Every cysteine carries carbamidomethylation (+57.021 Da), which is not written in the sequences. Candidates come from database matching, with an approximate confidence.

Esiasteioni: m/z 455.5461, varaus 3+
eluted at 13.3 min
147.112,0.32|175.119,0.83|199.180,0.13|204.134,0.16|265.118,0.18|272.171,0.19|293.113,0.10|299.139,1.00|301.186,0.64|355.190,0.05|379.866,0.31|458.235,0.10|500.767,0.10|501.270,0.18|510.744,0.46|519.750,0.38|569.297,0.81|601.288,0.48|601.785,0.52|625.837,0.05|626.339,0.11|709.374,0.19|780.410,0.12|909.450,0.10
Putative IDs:
1. YYEEADRHPGK (very high, 99%)
Calculated mass: 1363.6157 Da
Precursor mass error: +0.6 ppm
Matched intensity: 63%
Bonds covered: 8 of 10
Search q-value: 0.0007
Measured neutral mass: 1363.616 Da
Stretches of unproven order: D6-H8
Peak annotations:
299.139 a2
301.186 y3
601.785 y10^2 M+1
601.288 y10^2
510.744 y9-H2O^2
519.750 y9^2
147.112 y1
709.374 y6
265.118 int YE-CO
204.134 y2
780.410 y7
293.113 int YE
909.450 y8
355.190 y6^2

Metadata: Shotgun palaeoproteomics of ancient human dental calculus from Mongol-era elite individuals in permafrost burials was used to detect dietary proteins, especially milk proteins from yak, horse, cattle and sheep/goat. Calculus from 11 adult individuals was analysed, one run per individual, with no experimental groups. Dental calculus demineralised and proteins extracted by SP3 modified for calculus, trypsin digestion; nanoLC on C18 HSS T3 column, Q Exactive or Q Exactive HF, data-dependent top-12 HCD. Proteins were cut into peptides with trypsin.